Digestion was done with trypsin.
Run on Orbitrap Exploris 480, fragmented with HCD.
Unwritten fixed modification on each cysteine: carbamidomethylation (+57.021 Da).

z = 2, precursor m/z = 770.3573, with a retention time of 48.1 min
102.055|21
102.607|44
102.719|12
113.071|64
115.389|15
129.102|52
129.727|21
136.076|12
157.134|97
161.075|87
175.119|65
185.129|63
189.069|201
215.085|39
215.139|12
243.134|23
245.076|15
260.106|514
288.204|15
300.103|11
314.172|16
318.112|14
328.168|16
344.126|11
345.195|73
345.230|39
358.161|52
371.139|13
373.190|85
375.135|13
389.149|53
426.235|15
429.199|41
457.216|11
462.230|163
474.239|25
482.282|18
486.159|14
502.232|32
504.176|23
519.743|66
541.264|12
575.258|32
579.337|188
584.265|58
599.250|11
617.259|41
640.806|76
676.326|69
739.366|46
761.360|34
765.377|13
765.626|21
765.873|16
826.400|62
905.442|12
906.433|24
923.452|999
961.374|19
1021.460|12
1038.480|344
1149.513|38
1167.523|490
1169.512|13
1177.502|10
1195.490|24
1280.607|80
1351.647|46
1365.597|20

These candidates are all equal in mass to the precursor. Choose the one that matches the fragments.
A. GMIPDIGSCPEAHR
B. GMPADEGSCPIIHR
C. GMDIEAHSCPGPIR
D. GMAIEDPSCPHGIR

The answer is GMAIEDPSCPHGIR, option D. For the b and y ions, the match counts are 5 for A, 5 for B, 9 for C and 24 for D.

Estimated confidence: 0.99
Matched peaks:
Imm-E	102.055
int(AI-CO)	157.134
a2	161.075
y1	175.119
int(AI)	185.129
b2	189.069
int(IE-CO)	215.139
int(IE)	243.134
int(ED)	245.076
b3	260.106
y2	288.204
int(AIE)	314.172
a4	345.195
int(IED)	358.161
b4	373.190
int(AIED)	429.199
y8²⁺	462.230
a5	474.239
y4	482.282
b5	502.232
y9²⁺	519.743
y10-H2O²⁺	575.258
y5	579.337
y10²⁺	584.265
b6-H2O	599.250
b6	617.259
y11²⁺	640.806
y12²⁺	676.326
y6	739.366
y7	826.400
y8-H2O	905.442
y8-NH3	906.433
y8	923.452
b9	961.374
y9-NH3	1021.460
y9	1038.480
y10-H2O	1149.513
y10	1167.523
b11	1195.490
y11	1280.607
y12	1351.647
b13	1365.597